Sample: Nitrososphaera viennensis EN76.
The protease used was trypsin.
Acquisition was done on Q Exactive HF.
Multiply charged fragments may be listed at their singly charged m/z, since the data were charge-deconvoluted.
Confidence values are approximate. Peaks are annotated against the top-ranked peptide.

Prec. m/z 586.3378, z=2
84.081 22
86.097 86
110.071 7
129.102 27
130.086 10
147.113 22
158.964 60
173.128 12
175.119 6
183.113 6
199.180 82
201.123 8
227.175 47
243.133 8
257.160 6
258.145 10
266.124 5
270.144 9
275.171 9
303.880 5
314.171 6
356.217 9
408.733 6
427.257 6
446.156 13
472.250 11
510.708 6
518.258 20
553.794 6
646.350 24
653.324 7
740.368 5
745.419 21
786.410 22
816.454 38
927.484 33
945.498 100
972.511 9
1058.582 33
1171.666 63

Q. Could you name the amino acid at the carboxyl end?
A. K (lysine).

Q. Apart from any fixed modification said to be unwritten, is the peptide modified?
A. Negative.

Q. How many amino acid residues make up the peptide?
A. Residues: 10.

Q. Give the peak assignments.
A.
Imm-K-NH3	84.081
Imm-L/I	86.097
y1-H2O	129.102
y1-NH3	130.086
y1	147.113
a2	199.180
b2	227.175
internal LE	243.133
y2-H2O	257.160
y2-NH3	258.145
y2	275.171
internal LEA	314.171
b3	356.217
y7 2+	408.733
b4	427.257
y4	518.258
y5	646.350
y6	745.419
y7	816.454
y8-H2O	927.484
y8	945.498
y9	1058.582
parent	1171.666

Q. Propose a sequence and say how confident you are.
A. LLEAVKNEQK, 99%